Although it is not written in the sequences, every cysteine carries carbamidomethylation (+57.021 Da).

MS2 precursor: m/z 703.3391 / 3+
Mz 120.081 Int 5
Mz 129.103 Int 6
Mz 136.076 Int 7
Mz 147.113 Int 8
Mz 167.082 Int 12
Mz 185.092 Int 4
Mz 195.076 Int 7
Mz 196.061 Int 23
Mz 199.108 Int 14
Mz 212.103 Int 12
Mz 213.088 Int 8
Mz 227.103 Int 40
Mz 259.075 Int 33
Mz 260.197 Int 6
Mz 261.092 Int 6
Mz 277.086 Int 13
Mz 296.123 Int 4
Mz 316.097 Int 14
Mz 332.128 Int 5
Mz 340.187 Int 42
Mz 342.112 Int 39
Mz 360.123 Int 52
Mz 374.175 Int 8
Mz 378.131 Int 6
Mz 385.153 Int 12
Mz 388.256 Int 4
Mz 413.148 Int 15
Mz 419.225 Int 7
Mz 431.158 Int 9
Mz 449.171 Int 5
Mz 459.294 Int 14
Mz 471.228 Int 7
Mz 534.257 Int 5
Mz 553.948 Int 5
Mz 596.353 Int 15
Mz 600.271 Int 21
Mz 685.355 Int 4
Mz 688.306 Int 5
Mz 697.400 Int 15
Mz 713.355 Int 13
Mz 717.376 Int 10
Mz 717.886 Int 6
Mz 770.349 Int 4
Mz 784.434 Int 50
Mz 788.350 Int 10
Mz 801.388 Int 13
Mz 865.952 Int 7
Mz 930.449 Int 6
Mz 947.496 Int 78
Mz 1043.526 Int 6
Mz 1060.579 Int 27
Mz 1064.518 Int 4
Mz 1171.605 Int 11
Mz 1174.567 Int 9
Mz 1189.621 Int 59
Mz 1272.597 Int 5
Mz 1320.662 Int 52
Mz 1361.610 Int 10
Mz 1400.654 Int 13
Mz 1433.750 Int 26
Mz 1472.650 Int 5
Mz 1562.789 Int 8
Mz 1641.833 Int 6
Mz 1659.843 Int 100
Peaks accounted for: y(1) +K = 147.113, y(2) +L = 260.197, y(3) +Q = 388.256, y(4) +A = 459.294, y(5) +H = 596.353, y(6) +T = 697.400, y(7) +S = 784.434, y(8) +Y = 947.496, y(9) +L = 1060.579, y(10) +E = 1189.621, y(11) +M = 1320.662, y(12) +L = 1433.750, y(12)^2+ = 717.376, y(13) +E = 1562.789, y(14) +P = 1659.843, y(15)^2+ +A = 865.952, b(2) +EM(+15.99) = 277.086, b(3) +T = 378.131, b(4) +A = 449.171, b(7) +PEL = 788.350, y(1)-H2O = 129.103, y(10)-H2O = 1171.605, y(14)-H2O = 1641.833, b(2)-CH4SO = 213.088, b(2)-H2O = 259.075, b(3)-H2O = 360.123, b(4)-H2O = 431.158, int PE-CO = 199.108, int PE = 227.103, int ME = 261.092, int PEL = 340.187, int ELM = 374.175, int PELM = 471.228, int PELME = 600.271, int PELMEL = 713.355, imm. Y = 136.076
Proposed peptides:
- EM(+15.99)TAPELMELYSTHAQLK	high
Formula: C91H146N22O31S2; Calculated monoisotopic mass: 2106.9966 Da; Mass error: -0.5 ppm; Share of listed intensity explained: 76%; Cleavages seen: 16 of 17; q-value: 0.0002

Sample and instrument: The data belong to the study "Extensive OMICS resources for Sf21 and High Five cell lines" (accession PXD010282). Organisms in this study: Spodoptera frugiperda and Trichoplusia ni. Cleavage enzyme: trypsin. Where isotope peaks gave a fragment's charge, it was converted to its singly charged m/z.